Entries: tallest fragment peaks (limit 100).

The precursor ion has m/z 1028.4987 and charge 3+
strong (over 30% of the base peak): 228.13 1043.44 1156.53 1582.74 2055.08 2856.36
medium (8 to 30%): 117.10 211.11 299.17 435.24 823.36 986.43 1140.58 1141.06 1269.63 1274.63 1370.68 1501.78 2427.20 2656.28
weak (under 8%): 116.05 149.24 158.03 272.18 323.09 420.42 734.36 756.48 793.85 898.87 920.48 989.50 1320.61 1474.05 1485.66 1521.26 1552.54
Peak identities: 211.11 = b2-NH3 | 228.13 = b2 | 272.18 = y2 | 299.17 = b3 | 435.24 = y3 | 823.36 = y7 | 986.43 = y8 | 1043.44 = y9 | 1140.58 = y19^2 | 1156.53 = y10 | 1269.63 = y11 | 1370.68 = y12 | 1485.66 = y13 | 1501.78 = b12 | 1582.74 = y14 | 2427.20 = y20 | 2656.28 = y22 | 2856.36 = y24
Proposed sequence: VQAENDFGK[TMT6plex]GPEPDTIIGYSGEDYPR
Certainty: 0.99
Modified residues: a TMT 6/10/11-plex tag on K9; Elemental formula: C133[13C]4H204N33[15N]O47; Calculated monoisotopic mass: 3082.4723 Da; Precursor error: +0.7 ppm; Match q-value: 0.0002; Protein's organism: Mus musculus; Stretches of unproven order: V1-Q2, N5-D6, G8-E12, S20-D23, P25-R26

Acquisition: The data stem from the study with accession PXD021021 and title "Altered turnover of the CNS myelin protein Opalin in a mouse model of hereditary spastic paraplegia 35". Sample origin: Mus musculus. Conditions of this sample: material: brain myelin; mixed conditions: wild type and FA2H knockout at 6, 13 and 17 months. Peptides were generated by digestion with trypsin. Acquired on LTQ Orbitrap Velos. Where isotope peaks gave a fragment's charge, it was converted to its singly charged m/z.